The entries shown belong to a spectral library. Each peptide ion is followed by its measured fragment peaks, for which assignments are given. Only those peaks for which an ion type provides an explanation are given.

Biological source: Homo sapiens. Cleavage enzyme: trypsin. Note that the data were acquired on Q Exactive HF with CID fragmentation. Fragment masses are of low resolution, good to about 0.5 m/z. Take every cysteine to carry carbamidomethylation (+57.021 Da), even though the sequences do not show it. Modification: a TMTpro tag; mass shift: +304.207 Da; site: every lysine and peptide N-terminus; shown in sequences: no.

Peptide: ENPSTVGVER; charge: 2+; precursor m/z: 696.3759
```text
m/z 406.28 (I 12) [a1]
m/z 434.29 (I 77) [b1]
m/z 460.24 (I 25) [y4]
m/z 520.30 (I 11) [a2]
m/z 548.28 (I 74) [b2]
m/z 687.52 (I 92) [parent-H2O++]
m/z 732.41 (I 20) [b4]
m/z 747.32 (I 11) [y7]
m/z 815.40 (I 14) [b5-H2O]
m/z 833.45 (I 21) [b5]
m/z 844.40 (I 85) [y8]
m/z 845.40 (I 13) [y8 isotope]
m/z 914.46 (I 22) [b6-H2O]
m/z 932.49 (I 28) [b6]
m/z 958.49 (I 100) [y9]
m/z 959.45 (I 21) [y9 isotope]
m/z 989.48 (I 16) [b7]
m/z 1088.54 (I 26) [b8]
m/z 1217.63 (I 49) [b9]
m/z 1218.59 (I 13) [b9 isotope]
```
Estimated confidence: very strong, 99%

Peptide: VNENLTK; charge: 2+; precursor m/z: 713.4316
```text
m/z 376.26 (I 6) [a1]
m/z 404.27 (I 13) [b1]
m/z 451.32 (I 15) [y1]
m/z 518.38 (I 100) [b2]
m/z 519.32 (I 19) [b2 isotope]
m/z 552.36 (I 11) [y2]
m/z 704.61 (I 32) [parent-H2O++]
m/z 779.51 (I 9) [y4]
m/z 874.44 (I 9) [b5]
m/z 975.51 (I 10) [b6]
m/z 1022.52 (I 19) [y6]
```
Estimated confidence: very strong, 99%

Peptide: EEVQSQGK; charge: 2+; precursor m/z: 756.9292
```text
m/z 434.18 (I 14) [b1]
m/z 451.34 (I 13) [y1]
m/z 508.35 (I 27) [y2]
m/z 563.23 (I 28) [b2]
m/z 636.34 (I 13) [y3]
m/z 662.36 (I 28) [b3]
m/z 663.33 (I 11) [b3 isotope]
m/z 723.54 (I 52) [y4]
m/z 748.01 (I 100) [parent-H2O++]
m/z 790.45 (I 33) [b4]
m/z 834.50 (I 27) [y5-NH3]
m/z 851.53 (I 28) [y5]
m/z 877.56 (I 13) [b5]
m/z 950.52 (I 24) [y6]
m/z 1005.54 (I 21) [b6]
m/z 1079.69 (I 29) [y7]
m/z 1080.65 (I 12) [y7 isotope]
```
Estimated confidence: very strong, 99%

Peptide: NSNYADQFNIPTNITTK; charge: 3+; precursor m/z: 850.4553
```text
m/z 451.24 (I 10) [y1]
m/z 539.92 (I 25) [y7++]
m/z 552.33 (I 10) [y2]
m/z 592.26 (I 2) [a3]
m/z 622.82 (I 10) [b8++]
m/z 653.37 (I 31) [y3]
m/z 654.42 (I 5) [y3 isotope]
m/z 680.00 (I 6) [b9++]
m/z 736.47 (I 100) [b10++]
m/z 766.53 (I 3) [y4]
m/z 783.49 (I 3) [b4]
m/z 880.56 (I 3) [y5]
m/z 949.12 (I 48) [b14++]
m/z 1061.63 (I 4) [y7-NH3]
m/z 1078.62 (I 52) [y7]
m/z 1079.62 (I 23) [y7 isotope]
m/z 1097.40 (I 4) [b7]
m/z 1244.55 (I 3) [b8]
m/z 1358.56 (I 3) [b9]
m/z 1471.69 (I 21) [b10]
m/z 1472.71 (I 9) [b10 isotope]
```
Estimated confidence: very strong, 99%

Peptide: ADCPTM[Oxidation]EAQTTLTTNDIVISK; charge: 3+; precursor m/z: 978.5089
```text
m/z 451.31 (I 69) [y1]
m/z 491.20 (I 9) [b2]
m/z 538.39 (I 98) [y2]
m/z 539.29 (I 32) [y2 isotope]
m/z 651.43 (I 100) [y3]
m/z 652.34 (I 35) [y3 isotope]
m/z 745.97 (I 14) [y11-H2O++]
m/z 750.52 (I 65) [y4]
m/z 751.54 (I 24) [y4 isotope]
m/z 755.17 (I 18) [y11++]
m/z 811.56 (I 32) [b12-H2O++]
m/z 863.56 (I 14) [y5]
m/z 870.95 (I 14) [b13++]
m/z 912.63 (I 16) [b14-H2O++]
m/z 960.67 (I 94) [y15-H2O++ or y6-H2O]
m/z 1036.24 (I 30) [b16++]
m/z 1092.78 (I 84) [y7 or b17++]
m/z 1142.41 (I 83) [y18++ or b18++]
m/z 1198.86 (I 55) [b19++]
m/z 1242.49 (I 36) [b20++]
m/z 1294.82 (I 13) [y9]
m/z 1425.77 (I 14) [b10]
m/z 1426.61 (I 10) [b10 isotope]
m/z 1526.59 (I 9) [b11]
m/z 1639.74 (I 28) [b12]
```
Estimated confidence: very strong, 99%